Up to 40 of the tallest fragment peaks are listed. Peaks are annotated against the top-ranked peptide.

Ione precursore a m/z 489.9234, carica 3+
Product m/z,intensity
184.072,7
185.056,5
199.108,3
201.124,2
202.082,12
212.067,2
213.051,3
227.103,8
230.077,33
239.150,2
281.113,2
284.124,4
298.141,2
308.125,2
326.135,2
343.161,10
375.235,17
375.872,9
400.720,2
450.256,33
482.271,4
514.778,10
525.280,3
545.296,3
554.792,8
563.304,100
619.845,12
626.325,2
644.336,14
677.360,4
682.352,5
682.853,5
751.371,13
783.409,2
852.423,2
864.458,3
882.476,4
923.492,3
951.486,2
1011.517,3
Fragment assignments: 199.108 int(PE-CO), 201.124 int(TV), 202.082 a2, 212.067 b2-H2O, 213.051 b2-NH3, 227.103 int(PE), 230.077 b2, 326.135 b3-NH3, 343.161 b3, 375.235 y3, 375.872 y10+++, 400.720 y7++, 450.256 y8++, 482.271 int(PEVR), 514.778 y9++, 554.792 y10-NH3++, 563.304 y10++, 619.845 y11++, 626.325 y6-H2O, 644.336 y6, 677.360 y12++, 783.409 y7-NH3, 882.476 y8-NH3, 1011.517 y9-NH3
Top hit: NDIPEVRPGDTVR (confidence 0.99)
Explained intensity: 83%
Backbone bonds with an ion: 8 of 12
Species: Chlorobaculum tepidum

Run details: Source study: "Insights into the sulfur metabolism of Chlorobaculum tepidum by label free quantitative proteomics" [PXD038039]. The origin of the sample is Chlorobaculum tepidum TLS. Digestion was done with trypsin. Fragmentation = HCD.